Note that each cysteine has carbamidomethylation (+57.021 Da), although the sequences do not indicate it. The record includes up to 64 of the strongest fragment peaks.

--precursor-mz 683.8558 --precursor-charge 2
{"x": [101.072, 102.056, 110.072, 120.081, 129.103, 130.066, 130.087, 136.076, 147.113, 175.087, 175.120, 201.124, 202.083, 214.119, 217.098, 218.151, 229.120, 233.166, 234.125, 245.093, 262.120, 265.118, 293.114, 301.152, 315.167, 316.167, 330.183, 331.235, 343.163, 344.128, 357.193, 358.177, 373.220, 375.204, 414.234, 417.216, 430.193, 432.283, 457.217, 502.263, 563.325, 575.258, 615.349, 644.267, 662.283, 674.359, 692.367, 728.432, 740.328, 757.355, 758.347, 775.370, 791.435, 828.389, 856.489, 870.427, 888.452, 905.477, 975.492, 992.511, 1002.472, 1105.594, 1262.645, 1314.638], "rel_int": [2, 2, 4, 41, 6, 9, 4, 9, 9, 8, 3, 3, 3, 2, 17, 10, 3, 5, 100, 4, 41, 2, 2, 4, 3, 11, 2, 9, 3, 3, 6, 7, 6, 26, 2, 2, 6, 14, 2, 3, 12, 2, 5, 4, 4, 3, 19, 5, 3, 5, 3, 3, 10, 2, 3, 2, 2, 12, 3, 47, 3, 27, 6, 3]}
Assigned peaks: 102.056 (Imm-E), 120.081 (Imm-F), 129.103 (y1-H2O), 130.087 (y1-NH3), 147.113 (y1), 201.124 (y2-NH3), 202.083 (internal SN), 214.119 (internal NV), 218.151 (y2), 229.120 (internal VE), 234.125 (a2), 245.093 (b2-NH3), 262.120 (b2), 301.152 (internal SNV), 315.167 (internal LSN), 331.235 (y3), 343.163 (internal NVE), 357.193 (b3-H2O), 358.177 (b3-NH3), 375.204 (b3), 414.234 (internal LSNV), 417.216 (internal MTLA), 430.193 (internal SNVE), 432.283 (y4), 563.325 (y5), 674.359 (y6-H2O), 692.367 (y6), 791.435 (y7), 888.452 (y8-NH3), 905.477 (y8), 975.492 (y9-NH3), 992.511 (y9), 1105.594 (y10)
Sequences that fit:
1. NFLSNVEMTLAK - very strong, 99%
PTMs: none
Formula: C60H99N15O19S
Calculated mass: 1365.6962 Da
Bonds covered: 10 of 11
Source protein: Phosphoenolpyruvate carboxylase (ppc, A0ABY3Z4W4)
Neutral mass: 1365.697 Da

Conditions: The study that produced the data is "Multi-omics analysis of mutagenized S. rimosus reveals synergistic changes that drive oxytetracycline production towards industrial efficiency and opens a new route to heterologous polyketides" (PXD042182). The sample was sourced from Streptomyces rimosus subsp. rimosus. The sample: material: cells. Proteolytic enzyme: trypsin. Instrument used: Q Exactive HF. Where isotope peaks gave a fragment's charge, it was converted to its singly charged m/z.